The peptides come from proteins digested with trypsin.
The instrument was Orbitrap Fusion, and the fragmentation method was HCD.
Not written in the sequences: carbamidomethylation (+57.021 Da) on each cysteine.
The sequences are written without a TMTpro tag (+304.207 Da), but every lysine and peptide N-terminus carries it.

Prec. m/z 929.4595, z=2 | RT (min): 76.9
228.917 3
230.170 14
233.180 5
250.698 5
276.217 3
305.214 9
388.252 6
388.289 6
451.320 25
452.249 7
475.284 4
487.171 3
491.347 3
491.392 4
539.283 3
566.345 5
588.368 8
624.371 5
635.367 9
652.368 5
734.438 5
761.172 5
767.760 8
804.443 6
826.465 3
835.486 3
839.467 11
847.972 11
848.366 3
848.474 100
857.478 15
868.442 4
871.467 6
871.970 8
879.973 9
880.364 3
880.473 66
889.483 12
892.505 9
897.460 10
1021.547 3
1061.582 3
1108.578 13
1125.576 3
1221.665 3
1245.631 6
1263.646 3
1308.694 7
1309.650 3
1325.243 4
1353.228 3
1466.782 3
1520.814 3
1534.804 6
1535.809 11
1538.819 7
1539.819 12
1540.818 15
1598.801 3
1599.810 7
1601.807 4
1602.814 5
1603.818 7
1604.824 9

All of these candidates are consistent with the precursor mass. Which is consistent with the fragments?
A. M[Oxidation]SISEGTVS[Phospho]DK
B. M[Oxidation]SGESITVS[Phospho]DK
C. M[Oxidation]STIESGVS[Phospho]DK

The answer is A. The b and y ion matches total 7 for A, 5 for B and 5 for C.

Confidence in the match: very high, 99%
Interpreted peaks: 305.214 -> whole tag, 451.320 -> y1, 452.249 -> b1, 475.284 -> b2-CH4SO, 539.283 -> b2, 566.345 -> y2, 588.368 -> b3-CH4SO, 624.371 -> a3, 635.367 -> y3-H3PO4, 652.368 -> b3, 734.438 -> y4-H3PO4, 804.443 -> b5-CH4SO, 835.486 -> y5-H3PO4, 868.442 -> b5, 880.473 -> precursor-H3PO4(2+), 892.505 -> y6-H3PO4, 897.460 -> precursor-CH4SO(2+), 1021.547 -> y7-H3PO4, 1061.582 -> b8-CH4SO, 1108.578 -> y8-H3PO4, 1125.576 -> b8, 1221.665 -> y9-H3PO4, 1308.694 -> y10-H3PO4